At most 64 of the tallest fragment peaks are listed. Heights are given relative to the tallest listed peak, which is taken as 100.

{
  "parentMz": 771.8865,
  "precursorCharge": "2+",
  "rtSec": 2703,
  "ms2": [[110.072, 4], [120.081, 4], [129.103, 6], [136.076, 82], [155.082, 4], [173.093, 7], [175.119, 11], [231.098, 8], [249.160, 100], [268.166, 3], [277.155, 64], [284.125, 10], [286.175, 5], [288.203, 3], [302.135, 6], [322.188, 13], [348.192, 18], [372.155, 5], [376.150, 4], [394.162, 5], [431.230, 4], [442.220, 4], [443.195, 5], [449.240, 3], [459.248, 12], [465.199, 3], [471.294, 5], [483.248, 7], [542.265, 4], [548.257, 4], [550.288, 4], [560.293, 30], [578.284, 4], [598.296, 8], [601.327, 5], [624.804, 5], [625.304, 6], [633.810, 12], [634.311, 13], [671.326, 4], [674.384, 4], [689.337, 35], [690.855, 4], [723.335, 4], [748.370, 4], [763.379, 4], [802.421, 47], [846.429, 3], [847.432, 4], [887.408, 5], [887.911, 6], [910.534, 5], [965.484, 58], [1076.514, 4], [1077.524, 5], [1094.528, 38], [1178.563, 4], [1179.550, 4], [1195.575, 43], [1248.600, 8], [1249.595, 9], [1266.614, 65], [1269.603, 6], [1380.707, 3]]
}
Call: YLATEYLETHFR (prob. 99%)
Mods: none | Chemical formula: C72H103N17O21 | Mass error: +4.5 ppm | Intensity explained: 90% | From protein: Gigaxonin (GAN, Q9H2C0) | Location: 151-162 | Organism: Homo sapiens | Neutral mass: 1541.758 Da
Explained peaks: [(175.119, "y1"), (322.188, "y2"), (459.248, "y3"), (560.293, "y4"), (689.337, "y5"), (802.421, "y6"), (965.484, "y7"), (483.248, "y7 2+"), (1094.528, "y8"), (1195.575, "y9"), (598.296, "y9 2+"), (1266.614, "y10"), (633.810, "y10 2+"), (277.155, "b2"), (348.192, "b3"), (449.240, "b4"), (578.284, "b5"), (442.220, "y3-NH3"), (671.326, "y5-H2O"), (1076.514, "y8-H2O"), (1248.600, "y10-H2O"), (1249.595, "y10-NH3"), (624.804, "y10-H2O 2+"), (431.230, "b4-H2O"), (723.335, "b6-H2O"), (249.160, "a2"), (550.288, "a5"), (155.082, "internal AT-H2O"), (173.093, "internal AT"), (231.098, "internal TE"), (268.166, "internal LAT-H2O"), (284.125, "internal ATE-H2O"), (286.175, "internal LAT"), (302.135, "internal ATE"), (376.150, "internal TEY-H2O"), (394.162, "internal TEY"), (465.199, "internal ATEY"), (110.072, "H immonium"), (120.081, "F immonium"), (136.076, "Y immonium"), (625.304, "y10-H2O 2+ isotope"), (634.311, "y10 2+ isotope"), (1077.524, "y8-H2O isotope")]

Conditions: Derived from Homo sapiens. Fragmentation by HCD.